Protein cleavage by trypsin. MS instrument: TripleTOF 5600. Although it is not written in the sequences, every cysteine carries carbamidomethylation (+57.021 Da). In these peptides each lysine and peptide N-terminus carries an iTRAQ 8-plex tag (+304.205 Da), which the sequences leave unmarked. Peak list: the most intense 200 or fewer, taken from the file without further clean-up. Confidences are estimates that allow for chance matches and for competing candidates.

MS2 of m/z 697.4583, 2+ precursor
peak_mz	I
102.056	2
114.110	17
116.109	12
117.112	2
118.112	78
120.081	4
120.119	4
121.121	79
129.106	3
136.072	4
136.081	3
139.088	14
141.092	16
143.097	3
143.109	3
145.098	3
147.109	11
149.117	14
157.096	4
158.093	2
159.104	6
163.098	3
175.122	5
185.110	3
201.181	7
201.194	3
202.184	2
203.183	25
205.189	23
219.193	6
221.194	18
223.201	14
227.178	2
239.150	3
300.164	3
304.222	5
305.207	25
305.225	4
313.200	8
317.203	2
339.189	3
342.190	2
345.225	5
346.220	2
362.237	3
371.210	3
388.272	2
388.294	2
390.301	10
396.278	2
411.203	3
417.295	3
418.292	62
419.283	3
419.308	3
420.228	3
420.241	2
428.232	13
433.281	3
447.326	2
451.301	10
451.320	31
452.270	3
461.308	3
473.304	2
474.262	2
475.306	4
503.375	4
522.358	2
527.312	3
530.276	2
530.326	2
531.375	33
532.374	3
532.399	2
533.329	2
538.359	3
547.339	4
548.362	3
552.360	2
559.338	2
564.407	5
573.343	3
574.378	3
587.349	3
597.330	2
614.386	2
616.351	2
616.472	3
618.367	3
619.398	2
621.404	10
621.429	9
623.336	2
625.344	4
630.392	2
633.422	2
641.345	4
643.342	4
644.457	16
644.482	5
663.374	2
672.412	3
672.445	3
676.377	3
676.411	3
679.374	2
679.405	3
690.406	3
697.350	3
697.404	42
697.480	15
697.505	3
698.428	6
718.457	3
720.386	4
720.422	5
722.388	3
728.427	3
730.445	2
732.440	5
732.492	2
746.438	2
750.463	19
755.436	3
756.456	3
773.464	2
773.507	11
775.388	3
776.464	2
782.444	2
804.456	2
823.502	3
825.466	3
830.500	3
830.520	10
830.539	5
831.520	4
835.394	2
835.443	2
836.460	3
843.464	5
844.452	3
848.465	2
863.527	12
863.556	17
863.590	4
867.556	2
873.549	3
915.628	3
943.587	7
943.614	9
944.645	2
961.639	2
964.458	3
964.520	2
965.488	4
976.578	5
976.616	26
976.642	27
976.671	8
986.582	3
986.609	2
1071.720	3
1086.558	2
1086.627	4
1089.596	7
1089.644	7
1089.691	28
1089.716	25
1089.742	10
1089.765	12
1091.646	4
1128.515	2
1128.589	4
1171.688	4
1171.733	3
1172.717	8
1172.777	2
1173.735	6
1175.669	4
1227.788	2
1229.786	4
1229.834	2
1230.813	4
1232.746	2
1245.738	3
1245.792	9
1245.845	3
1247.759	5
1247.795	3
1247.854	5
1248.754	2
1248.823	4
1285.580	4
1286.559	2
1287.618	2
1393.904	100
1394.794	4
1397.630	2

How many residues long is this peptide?
7 residues.

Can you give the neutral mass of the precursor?
1392.902 Da, which is the difference m/z − 1.00728 multiplied by 2.

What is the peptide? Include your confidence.
IIIEGIK
Match confidence: almost certain, 98%

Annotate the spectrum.
451.320 is y1; 564.407 is y2; 621.429 is y3; 750.463 is y4; 863.556 is y5; 976.642 is y6; 418.292 is b1; 531.375 is b2; 644.457 is b3; 773.507 is b4; 830.520 is b5; 943.614 is b6; 390.301 is a1; 616.472 is a3; 102.056 is imm. E; 114.110 is tag reporter; 116.109 is tag reporter; 117.112 is tag reporter; 118.112 is tag reporter; 120.119 is tag reporter; 121.121 is tag reporter; 532.374 is b2 isotope; 831.520 is b5 isotope

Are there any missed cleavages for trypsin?
No site was missed.